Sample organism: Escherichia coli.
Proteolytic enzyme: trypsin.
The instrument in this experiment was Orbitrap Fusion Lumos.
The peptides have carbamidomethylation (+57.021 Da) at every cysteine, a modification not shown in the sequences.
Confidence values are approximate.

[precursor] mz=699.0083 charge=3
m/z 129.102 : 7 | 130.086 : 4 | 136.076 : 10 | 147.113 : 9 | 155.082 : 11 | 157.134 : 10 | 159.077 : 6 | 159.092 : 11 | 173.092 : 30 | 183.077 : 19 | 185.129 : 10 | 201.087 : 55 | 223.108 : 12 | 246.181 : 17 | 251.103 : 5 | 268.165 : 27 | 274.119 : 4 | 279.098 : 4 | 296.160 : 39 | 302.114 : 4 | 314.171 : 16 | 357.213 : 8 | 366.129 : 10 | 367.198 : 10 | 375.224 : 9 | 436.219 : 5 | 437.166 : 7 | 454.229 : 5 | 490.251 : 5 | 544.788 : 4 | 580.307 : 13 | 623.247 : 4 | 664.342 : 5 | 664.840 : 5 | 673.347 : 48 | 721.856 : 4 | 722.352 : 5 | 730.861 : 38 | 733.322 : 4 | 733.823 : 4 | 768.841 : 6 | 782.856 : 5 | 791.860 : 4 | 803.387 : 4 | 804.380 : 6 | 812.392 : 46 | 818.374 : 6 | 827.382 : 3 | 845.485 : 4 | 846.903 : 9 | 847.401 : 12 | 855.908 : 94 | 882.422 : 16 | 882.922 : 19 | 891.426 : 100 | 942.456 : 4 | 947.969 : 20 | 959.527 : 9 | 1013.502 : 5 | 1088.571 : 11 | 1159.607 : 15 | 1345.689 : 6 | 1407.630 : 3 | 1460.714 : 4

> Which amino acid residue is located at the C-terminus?
It is lysine (K).

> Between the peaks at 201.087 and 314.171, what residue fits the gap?
The interval measures 113.084 and matches leucine or isoleucine (L/I), residue mass 113.084.

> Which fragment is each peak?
{"147.11": "y1 +K", "246.18": "y2 +V", "375.22": "y3 +E", "490.25": "y4 +D", "845.49": "y7 +ARK", "959.53": "y8 +N", "1088.57": "y9 +E", "544.79": "y9++", "1159.61": "y10 +A", "580.31": "y10++", "1345.69": "y11 +W", "673.35": "y11++", "1460.71": "y12 +D", "730.86": "y12++", "812.39": "y13++ +Y", "855.91": "y14++ +S", "891.43": "y15++ +A", "947.97": "y16++ +I", "201.09": "b2 +EA", "314.17": "b3 +I", "803.39": "b14++", "129.10": "y1-H2O", "130.09": "y1-NH3", "357.21": "y3-H2O", "664.34": "y11-H2O++", "664.84": "y11-NH3++", "721.86": "y12-H2O++", "722.35": "y12-NH3++", "846.90": "y14-H2O++", "847.40": "y14-NH3++", "882.42": "y15-H2O++", "882.92": "y15-NH3++", "183.08": "b2-H2O", "296.16": "b3-H2O", "367.20": "b4-H2O", "454.23": "b5-H2O", "173.09": "a2", "157.13": "AI-CO internal", "159.08": "AS internal", "185.13": "AI internal", "223.11": "SY-CO internal", "251.10": "SY internal", "274.12": "DW-CO internal", "279.10": "YD internal", "302.11": "DW internal", "366.13": "SYD internal", "437.17": "ASYD internal", "136.08": "imm(Y)", "159.09": "imm(W)"}

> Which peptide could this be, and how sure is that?
1. EAIASYDWAENARKDEVK - 99%

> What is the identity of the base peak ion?
mz=891.426; ion=y15++; description=the last 15 residues (ASYDWAENARKDEVK), charge 2+

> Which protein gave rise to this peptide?
Phospholipase A1 (pldA, P0A922), residues 71 to 88.